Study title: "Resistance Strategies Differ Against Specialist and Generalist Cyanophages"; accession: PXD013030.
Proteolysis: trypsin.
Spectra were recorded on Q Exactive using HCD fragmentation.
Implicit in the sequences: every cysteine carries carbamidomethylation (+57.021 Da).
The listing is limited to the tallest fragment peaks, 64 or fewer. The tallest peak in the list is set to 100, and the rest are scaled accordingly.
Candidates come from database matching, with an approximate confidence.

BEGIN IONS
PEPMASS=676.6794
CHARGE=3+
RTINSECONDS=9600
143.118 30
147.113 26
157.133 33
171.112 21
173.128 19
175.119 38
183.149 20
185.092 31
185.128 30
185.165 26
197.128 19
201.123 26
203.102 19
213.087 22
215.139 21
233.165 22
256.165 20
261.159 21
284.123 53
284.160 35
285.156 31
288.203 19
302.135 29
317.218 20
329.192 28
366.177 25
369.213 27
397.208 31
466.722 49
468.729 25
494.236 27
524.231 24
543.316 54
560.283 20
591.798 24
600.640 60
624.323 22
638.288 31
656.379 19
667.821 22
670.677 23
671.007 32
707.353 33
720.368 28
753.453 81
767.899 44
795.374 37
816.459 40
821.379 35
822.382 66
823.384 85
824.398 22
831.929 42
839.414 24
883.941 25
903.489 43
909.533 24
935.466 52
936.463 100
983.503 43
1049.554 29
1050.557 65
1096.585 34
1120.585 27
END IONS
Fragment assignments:
mz,ion
147.113,y1+
201.123,a2+
284.123,int. PEG
317.218,y3+
366.177,b3+
397.208,int. LPEG
466.722,b9++
494.236,b5+
543.316,y5+
600.640,y17+++
638.288,b12++
670.677,prec-H2O+++
671.007,prec-NH3+++
753.453,y7+
767.899,y14++
795.374,b8+
831.929,y16++
983.503,y9+
1096.585,y10+
Likeliest peptide: LDHGAPGFHLDDPLPEGLK (99%)
Modified residues: none; Theoretical neutral mass: 2027.0112 Da; Mass error: +2.5 ppm; Explained intensity: 34%; Backbone bonds with an ion: 10 of 18; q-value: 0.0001; Stretches of unproven order: L1-D2, G4-A5, P6-F8, P13-L14, P15-E16, G17-L18